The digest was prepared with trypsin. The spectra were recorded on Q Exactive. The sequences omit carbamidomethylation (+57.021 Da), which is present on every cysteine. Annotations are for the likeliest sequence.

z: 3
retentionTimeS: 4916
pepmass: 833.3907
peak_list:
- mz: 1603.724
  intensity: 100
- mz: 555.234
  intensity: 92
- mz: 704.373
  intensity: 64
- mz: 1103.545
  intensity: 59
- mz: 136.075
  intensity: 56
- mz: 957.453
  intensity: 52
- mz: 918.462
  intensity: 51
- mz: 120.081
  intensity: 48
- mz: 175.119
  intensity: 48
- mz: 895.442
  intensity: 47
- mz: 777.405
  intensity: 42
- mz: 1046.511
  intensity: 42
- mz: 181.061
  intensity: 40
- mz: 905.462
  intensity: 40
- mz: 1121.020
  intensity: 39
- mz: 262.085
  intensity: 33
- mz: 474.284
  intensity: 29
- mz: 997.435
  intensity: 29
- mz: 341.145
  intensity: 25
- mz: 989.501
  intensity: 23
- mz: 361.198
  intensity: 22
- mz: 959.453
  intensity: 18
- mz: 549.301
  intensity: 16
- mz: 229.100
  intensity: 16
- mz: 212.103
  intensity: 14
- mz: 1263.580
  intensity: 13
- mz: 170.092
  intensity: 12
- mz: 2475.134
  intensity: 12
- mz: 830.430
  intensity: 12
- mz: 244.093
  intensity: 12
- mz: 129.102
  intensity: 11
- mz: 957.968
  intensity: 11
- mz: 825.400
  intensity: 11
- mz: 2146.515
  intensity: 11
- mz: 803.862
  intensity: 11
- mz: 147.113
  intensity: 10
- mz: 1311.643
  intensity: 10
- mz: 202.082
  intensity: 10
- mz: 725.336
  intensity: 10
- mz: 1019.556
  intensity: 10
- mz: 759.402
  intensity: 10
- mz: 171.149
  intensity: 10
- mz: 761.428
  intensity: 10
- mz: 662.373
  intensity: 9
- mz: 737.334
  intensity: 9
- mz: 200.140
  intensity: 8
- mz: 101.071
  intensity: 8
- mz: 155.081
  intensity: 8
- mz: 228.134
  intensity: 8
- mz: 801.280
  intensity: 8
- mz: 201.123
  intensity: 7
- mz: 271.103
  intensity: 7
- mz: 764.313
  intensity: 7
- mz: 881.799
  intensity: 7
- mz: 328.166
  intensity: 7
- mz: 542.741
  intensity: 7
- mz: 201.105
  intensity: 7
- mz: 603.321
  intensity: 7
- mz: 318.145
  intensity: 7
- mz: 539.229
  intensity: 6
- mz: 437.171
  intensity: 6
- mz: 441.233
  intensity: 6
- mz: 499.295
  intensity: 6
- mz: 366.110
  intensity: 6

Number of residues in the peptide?
A total of 23 residues.

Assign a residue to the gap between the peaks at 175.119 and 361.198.
That is a gap of 186.079, so it matches tryptophan (W) (residue mass 186.079).

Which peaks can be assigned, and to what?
[(120.081, "immonium F"), (155.081, "PG internal"), (175.119, "y1"), (201.123, "VT internal"), (212.103, "PGG internal"), (244.093, "GGE internal"), (341.145, "PGGE internal"), (361.198, "y2"), (474.284, "y3"), (603.321, "y4"), (704.373, "y5"), (725.336, "b6"), (895.442, "b8"), (918.462, "y7"), (989.501, "y8"), (1103.545, "y10"), (1263.580, "y11"), (1603.724, "y15")]

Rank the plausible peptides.
FLVM[+15.9949]AM[+15.9949]VAPGGECGGADVTELWR
Est. probability: 99%